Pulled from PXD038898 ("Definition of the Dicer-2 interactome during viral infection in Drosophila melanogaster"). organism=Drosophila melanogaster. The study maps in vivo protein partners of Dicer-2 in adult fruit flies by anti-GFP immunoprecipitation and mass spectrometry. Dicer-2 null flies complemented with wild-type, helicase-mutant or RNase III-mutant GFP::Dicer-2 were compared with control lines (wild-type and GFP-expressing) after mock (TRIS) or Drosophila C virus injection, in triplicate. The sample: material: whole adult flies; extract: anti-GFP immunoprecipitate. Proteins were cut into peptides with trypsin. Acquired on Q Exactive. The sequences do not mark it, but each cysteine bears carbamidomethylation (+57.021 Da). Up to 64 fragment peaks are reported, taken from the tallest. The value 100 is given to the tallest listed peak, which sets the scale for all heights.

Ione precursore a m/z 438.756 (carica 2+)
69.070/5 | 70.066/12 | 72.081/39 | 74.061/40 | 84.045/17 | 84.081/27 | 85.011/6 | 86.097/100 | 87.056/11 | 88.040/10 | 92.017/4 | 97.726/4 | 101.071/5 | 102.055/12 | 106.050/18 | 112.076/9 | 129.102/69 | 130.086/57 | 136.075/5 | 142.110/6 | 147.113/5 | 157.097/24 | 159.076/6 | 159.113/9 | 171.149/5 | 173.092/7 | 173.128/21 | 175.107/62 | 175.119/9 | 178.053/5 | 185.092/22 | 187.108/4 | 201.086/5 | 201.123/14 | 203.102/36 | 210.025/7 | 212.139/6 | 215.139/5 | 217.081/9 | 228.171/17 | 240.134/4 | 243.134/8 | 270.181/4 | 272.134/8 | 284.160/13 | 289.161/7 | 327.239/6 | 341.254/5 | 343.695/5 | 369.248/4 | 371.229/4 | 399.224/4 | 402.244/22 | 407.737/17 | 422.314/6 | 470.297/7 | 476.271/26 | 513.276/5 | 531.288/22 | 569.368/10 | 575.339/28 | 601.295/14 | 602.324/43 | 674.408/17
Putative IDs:
1. TTVVKLES [0.98]
Molecular formula: C38H69N9O14
Intensity explained: 55%
Bonds covered: 4 of 7
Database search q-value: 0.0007
Protein: Large ribosomal subunit protein uL6 (RpL9, P50882)
Species: Drosophila melanogaster
Neutral mass: 875.497 Da
Peak assignments:
69.070/5 (n/a) | 70.066/12 (n/a) | 72.081/39 (V immonium) | 74.061/40 (a1) | 84.045/17 (E-H2O immonium) | 84.081/27 (K-NH3 immonium) | 85.011/6 (n/a) | 86.097/100 (L/I immonium) | 87.056/11 (n/a) | 88.040/10 (y1-H2O) | 92.017/4 (n/a) | 97.726/4 (n/a) | 101.071/5 (n/a) | 102.055/12 (E immonium) | 106.050/18 (y1) | 112.076/9 (n/a) | 129.102/69 (n/a) | 130.086/57 (n/a) | 136.075/5 (n/a) | 142.110/6 (n/a) | 147.113/5 (n/a) | 157.097/24 (n/a) | 159.076/6 (n/a) | 159.113/9 (n/a) | 171.149/5 (n/a) | 173.092/7 (n/a) | 173.128/21 (int. TV-CO) | 175.107/62 (a2) | 175.119/9 (n/a) | 178.053/5 (n/a) | 185.092/22 (b2-H2O) | 187.108/4 (n/a) | 201.086/5 (n/a) | 201.123/14 (int. TV) | 203.102/36 (b2) | 210.025/7 (n/a) | 212.139/6 (n/a) | 215.139/5 (int. LE-CO) | 217.081/9 (y2-H2O) | 228.171/17 (int. VK) | 240.134/4 (n/a) | 243.134/8 (int. LE) | 270.181/4 (n/a) | 272.134/8 (n/a) | 284.160/13 (b3-H2O) | 289.161/7 (n/a) | 327.239/6 (int. VVK) | 341.254/5 (int. VKL) | 343.695/5 (n/a) | 369.248/4 (n/a) | 371.229/4 (int. KLE) | 399.224/4 (n/a) | 402.244/22 (n/a) | 407.737/17 (n/a) | 422.314/6 (n/a) | 470.297/7 (int. VKLE) | 476.271/26 (y4) | 513.276/5 (n/a) | 531.288/22 (n/a) | 569.368/10 (n/a) | 575.339/28 (y5) | 601.295/14 (n/a) | 602.324/43 (n/a) | 674.408/17 (y6)